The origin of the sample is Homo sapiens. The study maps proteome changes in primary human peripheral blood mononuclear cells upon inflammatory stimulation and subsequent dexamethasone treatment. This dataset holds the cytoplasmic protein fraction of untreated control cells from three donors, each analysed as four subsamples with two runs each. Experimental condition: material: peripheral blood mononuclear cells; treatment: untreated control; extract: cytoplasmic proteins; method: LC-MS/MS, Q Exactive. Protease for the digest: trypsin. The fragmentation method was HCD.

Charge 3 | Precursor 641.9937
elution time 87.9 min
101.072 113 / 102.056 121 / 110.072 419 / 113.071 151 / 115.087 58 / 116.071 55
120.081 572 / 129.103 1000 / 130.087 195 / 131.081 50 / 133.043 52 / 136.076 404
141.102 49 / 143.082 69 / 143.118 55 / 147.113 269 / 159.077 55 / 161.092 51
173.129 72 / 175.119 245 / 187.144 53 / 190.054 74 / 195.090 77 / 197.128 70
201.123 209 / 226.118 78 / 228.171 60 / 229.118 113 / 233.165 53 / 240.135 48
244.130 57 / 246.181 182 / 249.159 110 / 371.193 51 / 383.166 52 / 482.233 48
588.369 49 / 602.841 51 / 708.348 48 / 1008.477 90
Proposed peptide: TSGHVDKFADFMVKDVK 0.90
Mods: none
Chemical formula: C86H134N22O26S
Monoisotopic mass: 1922.9560 Da
Bond coverage: 5 of 16
Taxon: Homo sapiens
Assignments: 147.113: y1, 246.181: y2, 588.369: y5, 383.166: b4, 482.233: b5, 129.103: y1-H2O, 130.087: y1-NH3, 228.171: y2-H2O, 161.092: a2, 110.072: Imm-H, 120.081: Imm-F